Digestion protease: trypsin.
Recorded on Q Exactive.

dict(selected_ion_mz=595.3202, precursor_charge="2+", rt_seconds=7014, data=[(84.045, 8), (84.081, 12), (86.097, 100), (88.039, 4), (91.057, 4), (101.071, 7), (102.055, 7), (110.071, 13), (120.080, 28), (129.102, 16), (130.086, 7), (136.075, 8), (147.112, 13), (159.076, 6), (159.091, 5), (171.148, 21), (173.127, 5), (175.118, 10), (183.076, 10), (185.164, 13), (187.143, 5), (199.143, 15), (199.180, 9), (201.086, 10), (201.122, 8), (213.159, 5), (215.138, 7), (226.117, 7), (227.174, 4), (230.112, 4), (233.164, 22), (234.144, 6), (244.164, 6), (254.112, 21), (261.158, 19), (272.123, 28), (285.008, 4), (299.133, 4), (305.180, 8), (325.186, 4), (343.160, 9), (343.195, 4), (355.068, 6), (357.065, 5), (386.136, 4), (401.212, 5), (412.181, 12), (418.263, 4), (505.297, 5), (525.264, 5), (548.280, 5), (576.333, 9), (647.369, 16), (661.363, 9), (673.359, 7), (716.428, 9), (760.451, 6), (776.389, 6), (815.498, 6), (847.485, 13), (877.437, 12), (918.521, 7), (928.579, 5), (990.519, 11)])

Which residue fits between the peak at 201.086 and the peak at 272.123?
For a gap of 71.037, the match is alanine (A), with residue mass 71.037.

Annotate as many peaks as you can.
y1+ 147.11; y2+ 234.14; y3+ 305.18; y4+ 418.26; y5+ 505.30; y6+ 576.33; y7+ 647.37; y8+ 760.45; y9+ 847.49; y10+ 918.52; b2+ 201.09; b3+ 272.12; b4+ 343.16; y1-H2O+ 129.10; y1-NH3+ 130.09; b2-H2O+ 183.08; b3-H2O+ 254.11; b5-H2O+ 412.18; b6-H2O+ 525.26; internal SA 159.08; internal SI-CO 173.13; internal SI 201.12; internal SAA 230.11; internal AASI 343.20; immonium K-NH3 84.08; immonium L/I 86.10

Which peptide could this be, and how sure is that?
(+42.01)-ASAASIAASIASK, probability 0.90

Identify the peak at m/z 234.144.
The peak at m/z 234.144 belongs to y2+, i.e. the last 2 residues (SK), charge 1+.